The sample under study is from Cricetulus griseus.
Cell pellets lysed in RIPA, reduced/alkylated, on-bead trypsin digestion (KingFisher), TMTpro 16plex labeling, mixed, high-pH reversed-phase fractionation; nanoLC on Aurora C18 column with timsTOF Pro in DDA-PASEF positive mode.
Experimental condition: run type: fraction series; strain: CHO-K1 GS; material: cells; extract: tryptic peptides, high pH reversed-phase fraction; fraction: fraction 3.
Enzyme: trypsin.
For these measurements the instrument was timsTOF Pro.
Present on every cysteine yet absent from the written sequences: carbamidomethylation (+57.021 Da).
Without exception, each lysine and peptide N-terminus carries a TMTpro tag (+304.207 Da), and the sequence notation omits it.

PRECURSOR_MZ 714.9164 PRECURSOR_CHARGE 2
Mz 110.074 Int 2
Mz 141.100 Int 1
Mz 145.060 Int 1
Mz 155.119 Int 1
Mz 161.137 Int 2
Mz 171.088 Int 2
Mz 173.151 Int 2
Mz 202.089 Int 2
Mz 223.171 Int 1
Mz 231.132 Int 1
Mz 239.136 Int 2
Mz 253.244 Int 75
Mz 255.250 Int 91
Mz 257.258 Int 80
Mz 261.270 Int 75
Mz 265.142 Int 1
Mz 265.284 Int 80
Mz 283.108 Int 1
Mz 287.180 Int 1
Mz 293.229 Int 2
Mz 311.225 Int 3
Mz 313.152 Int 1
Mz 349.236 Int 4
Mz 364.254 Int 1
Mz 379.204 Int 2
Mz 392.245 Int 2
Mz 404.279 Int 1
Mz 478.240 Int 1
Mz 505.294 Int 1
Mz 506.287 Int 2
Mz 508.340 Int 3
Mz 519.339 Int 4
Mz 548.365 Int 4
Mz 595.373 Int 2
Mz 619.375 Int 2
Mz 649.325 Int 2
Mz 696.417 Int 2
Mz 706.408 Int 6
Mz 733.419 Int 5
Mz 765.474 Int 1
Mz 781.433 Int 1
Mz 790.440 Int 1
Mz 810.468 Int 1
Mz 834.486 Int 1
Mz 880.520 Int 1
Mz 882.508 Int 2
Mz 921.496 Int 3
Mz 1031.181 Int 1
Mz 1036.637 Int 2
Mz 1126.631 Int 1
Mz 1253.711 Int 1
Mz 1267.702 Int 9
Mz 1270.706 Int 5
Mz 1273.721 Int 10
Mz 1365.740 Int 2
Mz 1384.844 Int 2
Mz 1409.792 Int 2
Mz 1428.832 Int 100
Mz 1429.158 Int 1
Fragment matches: 364.254 (a1) | 392.245 (b1) | 506.287 (b2) | 508.340 (y2) | 595.373 (y3) | 619.375 (b3) | 696.417 (y4) | 706.408 (p-NH3²⁺) | 733.419 (b4) | 810.468 (y5) | 921.496 (b6) | 1428.832 (p)
Peptide: SNLNTSGK, probable, 90%
Theoretical neutral mass: 1427.8229 Da
Bond coverage: 6 of 7
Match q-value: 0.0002
Measured neutral mass: 1427.818 Da
Order taken from the database: G7-K8